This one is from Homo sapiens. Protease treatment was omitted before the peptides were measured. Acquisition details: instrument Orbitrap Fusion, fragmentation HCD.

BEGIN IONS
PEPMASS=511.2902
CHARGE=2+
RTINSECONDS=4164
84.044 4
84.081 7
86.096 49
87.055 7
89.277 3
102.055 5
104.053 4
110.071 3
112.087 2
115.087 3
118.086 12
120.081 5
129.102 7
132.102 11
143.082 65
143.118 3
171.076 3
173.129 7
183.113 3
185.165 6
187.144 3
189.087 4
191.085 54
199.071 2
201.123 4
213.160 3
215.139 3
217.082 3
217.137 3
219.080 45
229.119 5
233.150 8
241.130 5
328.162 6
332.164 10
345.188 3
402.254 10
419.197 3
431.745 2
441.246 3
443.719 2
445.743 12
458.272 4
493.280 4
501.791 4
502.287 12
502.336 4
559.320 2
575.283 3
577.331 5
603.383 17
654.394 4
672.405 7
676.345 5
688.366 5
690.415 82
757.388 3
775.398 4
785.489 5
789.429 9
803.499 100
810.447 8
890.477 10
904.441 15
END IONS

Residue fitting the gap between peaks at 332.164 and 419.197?
Here the gap is 87.033, a match for serine (S) with its residue mass of 87.032.

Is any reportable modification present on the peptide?
Nope.

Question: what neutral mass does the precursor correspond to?
The expression (m/z − 1.00728) × 2 evaluates to 1020.566 Da.

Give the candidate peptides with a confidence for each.
SMLSTRLTL
Match confidence: confident

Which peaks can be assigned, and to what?
803.499 = y(7), 690.415 = y(6), 191.085 = a(2), 86.096 = imm L/I, 219.080 = b(2), 603.383 = y(5), 502.287 = parent-H2O++, 445.743 = b(8)++, 132.102 = y(1), 890.477 = b(8), 332.164 = b(3), 402.254 = y(7)++, 789.429 = b(7), 233.150 = y(2), 672.405 = y(6)-H2O, 173.129 = int LS-CO, 785.489 = y(7)-H2O, 676.345 = b(6), 458.272 = int LSTR, 189.087 = int ST, 201.123 = int LS, 104.053 = imm M, 502.336 = y(4), 419.197 = b(4), 183.113 = int LS-H2O, 345.188 = int STR, 215.139 = y(2)-H2O, 171.076 = int ST-H2O, 112.087 = imm R-NH3